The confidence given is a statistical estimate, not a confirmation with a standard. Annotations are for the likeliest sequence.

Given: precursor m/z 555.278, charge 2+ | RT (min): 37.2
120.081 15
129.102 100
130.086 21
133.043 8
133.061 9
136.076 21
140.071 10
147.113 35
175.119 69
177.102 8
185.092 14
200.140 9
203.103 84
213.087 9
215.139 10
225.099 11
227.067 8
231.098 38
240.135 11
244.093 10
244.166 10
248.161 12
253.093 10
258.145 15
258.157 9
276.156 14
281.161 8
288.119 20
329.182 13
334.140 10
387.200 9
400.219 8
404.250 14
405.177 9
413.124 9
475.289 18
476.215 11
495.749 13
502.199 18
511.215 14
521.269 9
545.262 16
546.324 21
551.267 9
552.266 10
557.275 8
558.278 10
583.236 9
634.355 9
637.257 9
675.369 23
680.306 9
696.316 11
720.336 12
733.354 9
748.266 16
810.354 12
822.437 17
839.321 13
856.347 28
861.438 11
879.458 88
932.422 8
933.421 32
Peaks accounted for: y1 at 147.113 | y2 at 276.156 | y3 at 404.250 | y4 at 475.289 | y5 at 546.324 | y6 at 675.369 | y7 at 822.437 | y8 at 879.458 | b2 at 231.098 | b3 at 288.119 | y1-18 at 129.102 | y1-17 at 130.086 | y2-18 at 258.145 | y6-18^2+ at 329.182 | y9-18^2+ at 495.749 | b2-18 at 213.087 | a2 at 203.103 | int(AK) at 200.140 | int(EGF) at 334.140 | int(EAAK) at 400.219 | int(GFEA) at 405.177 | imm F at 120.081
Best candidate: TEGFEAAKEK [very strong]
Mods: none
Calculated monoisotopic mass: 1108.5401 Da
Bonds covered: 8 of 9
From protein: T-complex protein 1 subunit zeta (CCT6A, P40227)
Position in protein: 120-129
Species: Homo sapiens
Order taken from the database: T1-E2

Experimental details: The sample was prepared from Homo sapiens. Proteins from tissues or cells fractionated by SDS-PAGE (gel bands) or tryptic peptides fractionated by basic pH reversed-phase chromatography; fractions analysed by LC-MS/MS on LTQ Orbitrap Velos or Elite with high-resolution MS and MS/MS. The sample: clinical group: histologically normal; time: fetal; material: gut; extract: basic reversed-phase peptide fractionation; method: basic reversed-phase fractionation, LTQ Orbitrap Elite; fraction: 08. Acquired with HCD fragmentation.